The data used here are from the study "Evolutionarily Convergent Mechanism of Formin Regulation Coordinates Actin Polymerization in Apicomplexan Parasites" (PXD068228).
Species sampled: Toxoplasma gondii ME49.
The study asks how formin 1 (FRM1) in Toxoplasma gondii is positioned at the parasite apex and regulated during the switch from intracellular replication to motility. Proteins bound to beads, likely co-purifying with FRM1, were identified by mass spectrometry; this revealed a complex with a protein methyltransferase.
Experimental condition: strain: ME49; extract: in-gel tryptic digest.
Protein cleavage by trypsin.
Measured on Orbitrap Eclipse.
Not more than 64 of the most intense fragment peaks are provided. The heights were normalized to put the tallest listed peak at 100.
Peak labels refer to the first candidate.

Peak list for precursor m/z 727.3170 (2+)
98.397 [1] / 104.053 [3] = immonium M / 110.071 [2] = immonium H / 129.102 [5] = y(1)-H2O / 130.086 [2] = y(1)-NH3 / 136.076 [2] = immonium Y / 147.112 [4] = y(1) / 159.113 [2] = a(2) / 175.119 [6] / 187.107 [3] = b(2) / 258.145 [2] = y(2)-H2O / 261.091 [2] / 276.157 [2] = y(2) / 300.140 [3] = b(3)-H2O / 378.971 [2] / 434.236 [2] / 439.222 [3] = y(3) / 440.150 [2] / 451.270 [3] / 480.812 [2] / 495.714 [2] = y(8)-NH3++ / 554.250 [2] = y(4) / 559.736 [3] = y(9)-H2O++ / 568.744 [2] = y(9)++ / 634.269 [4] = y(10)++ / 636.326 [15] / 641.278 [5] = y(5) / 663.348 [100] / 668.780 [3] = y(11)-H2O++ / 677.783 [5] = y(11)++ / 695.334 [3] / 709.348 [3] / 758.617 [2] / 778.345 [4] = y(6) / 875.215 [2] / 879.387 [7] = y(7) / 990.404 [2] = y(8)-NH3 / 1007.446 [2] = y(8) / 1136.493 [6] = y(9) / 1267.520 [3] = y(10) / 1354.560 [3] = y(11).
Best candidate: VSMEQTHSDYEK
Confidence: 99%
Molecular formula: C60H92N16O24S
Calculated mass: 1452.6191 Da
Error: +0.2 ppm
Explained intensity: 38%
Backbone bonds with an ion: 11 of 11
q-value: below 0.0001
Source protein: Heat shock protein HSP60 (HSP60, A0A125YNH2)
Observed mass: 1452.619 Da